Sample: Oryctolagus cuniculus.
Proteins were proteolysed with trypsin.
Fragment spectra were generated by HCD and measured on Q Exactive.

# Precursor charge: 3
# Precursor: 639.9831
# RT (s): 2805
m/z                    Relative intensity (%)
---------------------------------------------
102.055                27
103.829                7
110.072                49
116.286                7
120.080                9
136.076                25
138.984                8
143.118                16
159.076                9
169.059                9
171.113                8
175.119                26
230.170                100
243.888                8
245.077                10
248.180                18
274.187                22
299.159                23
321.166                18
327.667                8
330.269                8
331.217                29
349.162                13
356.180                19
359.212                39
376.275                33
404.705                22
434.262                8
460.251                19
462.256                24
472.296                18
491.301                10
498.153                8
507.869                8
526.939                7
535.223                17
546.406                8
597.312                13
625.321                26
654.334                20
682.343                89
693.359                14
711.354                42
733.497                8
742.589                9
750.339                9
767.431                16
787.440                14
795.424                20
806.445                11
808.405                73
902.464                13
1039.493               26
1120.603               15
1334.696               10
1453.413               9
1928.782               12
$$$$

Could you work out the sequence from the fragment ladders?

The neutral mass of the precursor (m/z 639.9831, 3+) is 1916.927 Da.

With water plus a proton (19.018) as the starting point, the y ladder from the C-terminus reads:
y1 175.119: +156.101 = R
y2 274.187: +99.068 = V
y? 460.251: +186.064 = a mass that would fit W, or A + D, or E + G
y? 597.312: +137.061 = H
y? 654.334: +57.022 = G
y? 711.354: +57.020 = G
y? 808.405: +97.051 = P
Spacing between the final y ion and MH+: 1109.53 = a gap (residues unknown)

b ladder, starting at 1.007 for a proton, read from the N-terminus:
b1 331.217: +330.210 = T with the terminal +229.16
b2 462.256: +131.039 = M
b3 625.321: +163.065 = Y
b4 682.343: +57.022 = G
b5 795.424: +113.081 = L/I
b7 1039.493: +244.069 = a mass that would fit D + E, or M(+15.99) + P

Across the two ladders, b 1039.493 to the complement of y 808.405: 71.04 = A

What the steps support is [TMT6plex]-TMYGL[244.069]APGGH[186.064]VR; they leave the rest open. L = Leu or Ile.

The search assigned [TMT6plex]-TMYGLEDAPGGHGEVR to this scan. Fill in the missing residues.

- ED: calculated 244.070, observed 244.069
- GE: calculated 186.064, observed 186.064
Whole peptide: calculated 1916.925 Da, measured 1916.927.

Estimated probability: 99%
What each peak is: imm. E at 102.055; imm. H at 110.072; imm. Y at 136.076; internal GL-CO at 143.118; internal GL at 171.113; y1 at 175.119; tag ion at 230.170; internal ED at 245.077; y2 at 274.187; y5(2+) at 299.159; y6(2+) at 327.667; b1 at 331.217; internal PGGH at 349.162; y7(2+) at 356.180; y8(2+) at 404.705; a2 at 434.262; y4 at 460.251; b2 at 462.256; internal PGGHGE at 535.223; y5 at 597.312; b3 at 625.321; y6 at 654.334; b4 at 682.343; y7 at 711.354; a5 at 767.431; b5 at 795.424; y8 at 808.405; b7 at 1039.493